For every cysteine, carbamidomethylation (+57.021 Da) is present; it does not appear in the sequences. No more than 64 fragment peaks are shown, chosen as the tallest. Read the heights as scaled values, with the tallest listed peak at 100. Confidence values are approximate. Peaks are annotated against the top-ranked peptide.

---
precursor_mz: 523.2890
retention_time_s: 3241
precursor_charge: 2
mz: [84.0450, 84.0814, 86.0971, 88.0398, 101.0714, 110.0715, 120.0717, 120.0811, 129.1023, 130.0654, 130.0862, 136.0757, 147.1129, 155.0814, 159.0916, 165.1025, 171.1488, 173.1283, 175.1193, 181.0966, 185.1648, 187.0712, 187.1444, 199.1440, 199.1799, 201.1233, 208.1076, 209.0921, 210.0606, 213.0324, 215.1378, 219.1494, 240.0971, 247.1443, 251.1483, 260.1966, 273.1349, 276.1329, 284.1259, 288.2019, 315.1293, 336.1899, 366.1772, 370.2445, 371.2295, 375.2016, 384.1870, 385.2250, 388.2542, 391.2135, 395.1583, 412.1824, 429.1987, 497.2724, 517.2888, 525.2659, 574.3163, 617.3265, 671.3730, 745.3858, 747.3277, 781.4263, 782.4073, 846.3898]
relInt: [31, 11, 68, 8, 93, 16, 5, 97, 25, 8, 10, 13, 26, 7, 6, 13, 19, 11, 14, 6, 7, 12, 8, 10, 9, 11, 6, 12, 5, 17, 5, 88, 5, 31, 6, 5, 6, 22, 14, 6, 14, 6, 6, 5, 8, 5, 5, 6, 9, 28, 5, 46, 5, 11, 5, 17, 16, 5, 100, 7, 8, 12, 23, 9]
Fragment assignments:
mz,ion
147.1129,y1
260.1966,y2
388.2542,y3
574.3163,y5
671.3730,y6
336.1899,y6++
247.1443,b2
375.2016,b3
129.1023,y1-H2O
130.0862,y1-NH3
370.2445,y3-H2O
371.2295,y3-NH3
781.4263,y7-H2O
782.4073,y7-NH3
391.2135,y7-H2O++
219.1494,a2
155.0814,int(PG)
187.0712,int(GE)
276.1329,int(FQ)
284.1259,int(PGE)
315.1293,int(GEQ)
412.1824,int(QPGE)
525.2659,int(PGEQI)
84.0450,imm E-H2O
84.0814,imm K-NH3
86.0971,imm L/I
101.0714,imm Q
120.0811,imm F
Matches:
* VFQPGEQIK, probability 0.99
Intensity explained: 73%
Backbone bonds with an ion: 6 of 8
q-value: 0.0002
Protein: Gamma-glutamyltranspeptidase 1 (C53D5.5, Q9N5V4)
Neutral mass: 1044.563 Da

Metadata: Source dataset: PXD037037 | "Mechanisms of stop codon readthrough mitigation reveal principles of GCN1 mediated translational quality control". The study covers Caenorhabditis elegans and Homo sapiens. The protease used was trypsin. Spectra from Q Exactive HF, fragmentation method HCD.